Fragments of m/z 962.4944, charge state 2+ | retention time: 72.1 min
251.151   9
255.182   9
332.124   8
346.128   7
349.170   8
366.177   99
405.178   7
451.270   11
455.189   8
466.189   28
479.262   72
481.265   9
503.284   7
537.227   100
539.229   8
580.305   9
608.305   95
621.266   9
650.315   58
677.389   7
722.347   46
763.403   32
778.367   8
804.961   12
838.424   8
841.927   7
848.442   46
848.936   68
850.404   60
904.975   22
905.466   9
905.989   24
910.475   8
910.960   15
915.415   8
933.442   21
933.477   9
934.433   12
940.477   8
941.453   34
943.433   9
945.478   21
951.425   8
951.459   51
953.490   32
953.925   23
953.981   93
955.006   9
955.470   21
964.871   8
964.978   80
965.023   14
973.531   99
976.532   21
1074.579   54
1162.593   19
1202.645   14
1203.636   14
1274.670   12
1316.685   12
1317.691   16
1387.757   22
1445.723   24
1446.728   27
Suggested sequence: DLHIENQTPLLIAC[+57.0215]MR
Reliability: very strong, 99%
Mods: carbamidomethylation on C14
Monoisotopic mass: 1922.9706 Da
Precursor error: +1.9 ppm
Intensity explained: 68%
Peak assignments:
251.15: int. LH
366.18: b3
451.27: a4
466.19: y3
479.26: b4
537.23: y4
580.31: a5
608.31: b5
650.32: y5
722.35: b6
763.40: y6
848.44: y14^2+
850.40: b7
904.98: y15^2+
933.44: b8-18
934.43: b8-17
951.46: b8
953.49: precursor-18^2+
953.98: precursor-17^2+
973.53: y8
1074.58: y9
1202.65: y10
1274.67: b11
1316.69: y11
1317.69: y11 iso1
1387.76: b12
1445.72: y12
1446.73: y12 iso1

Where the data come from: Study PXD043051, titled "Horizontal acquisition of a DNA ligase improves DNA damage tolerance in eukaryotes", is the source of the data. Source organism: Adineta vaga. The sample: material: whole animal soluble protein extract. The peptides result from digestion with trypsin. The instrument was timsTOF Pro.